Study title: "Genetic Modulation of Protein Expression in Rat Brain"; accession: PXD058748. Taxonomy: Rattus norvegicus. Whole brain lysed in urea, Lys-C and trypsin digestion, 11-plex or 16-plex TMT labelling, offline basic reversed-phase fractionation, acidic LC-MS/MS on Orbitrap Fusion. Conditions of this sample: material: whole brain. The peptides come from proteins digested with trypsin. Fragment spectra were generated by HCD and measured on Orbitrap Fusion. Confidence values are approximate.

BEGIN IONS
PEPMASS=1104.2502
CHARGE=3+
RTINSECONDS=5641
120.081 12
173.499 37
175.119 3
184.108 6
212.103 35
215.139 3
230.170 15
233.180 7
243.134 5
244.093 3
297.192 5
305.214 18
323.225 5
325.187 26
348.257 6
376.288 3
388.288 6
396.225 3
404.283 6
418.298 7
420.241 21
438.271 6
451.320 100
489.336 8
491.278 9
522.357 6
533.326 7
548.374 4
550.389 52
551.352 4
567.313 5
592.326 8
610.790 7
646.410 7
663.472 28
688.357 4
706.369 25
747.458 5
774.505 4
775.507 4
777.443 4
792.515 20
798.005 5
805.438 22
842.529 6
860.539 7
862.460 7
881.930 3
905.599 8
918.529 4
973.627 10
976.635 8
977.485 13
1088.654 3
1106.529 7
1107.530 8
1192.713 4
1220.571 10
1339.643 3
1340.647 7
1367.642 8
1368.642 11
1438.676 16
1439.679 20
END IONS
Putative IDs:
1. (tmtpro)-DATNVGDEGGFAPNILENSEALELVK(tmtpro) - 99%
PTMs: a TMTpro tag on the N-terminus and a TMTpro tag on K26
Calculated monoisotopic mass: 3309.7226 Da
Precursor mass error: +1.9 ppm
Share of listed intensity explained: 74%
Bond coverage: 18 of 25
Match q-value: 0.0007
From protein: Gamma-enolase (Eno2, P07323)
Position in protein: 203-228
Taxon: Rattus norvegicus
Order not shown by the fragments: P13-N18, S19-E20
Peak labels: y1 451.320; y2 550.389; y3 663.472; y4 792.515; y5 905.599; y6 976.635; y8 1192.713; b1 420.241; b2 491.278; b3 592.326; b4 706.369; b5 805.438; b6 862.460; b7 977.485; b8 1106.529; b10 1220.571; b11 1367.642; b12 1438.676; y4-18 774.505; y7-17 1088.654; b4-18 688.357; a5 777.443; a11 1339.643; int PN-28 184.108; int PN 212.103; int LE-28 215.139; int LE 243.134; int EN 244.093; int PNI 325.187; int APNI 396.225; int PNIL 438.271; int PNILE 567.313; immonium F 120.081; intact tag 305.214; b8 iso1 1107.530; b11 iso1 1368.642; b12 iso1 1439.679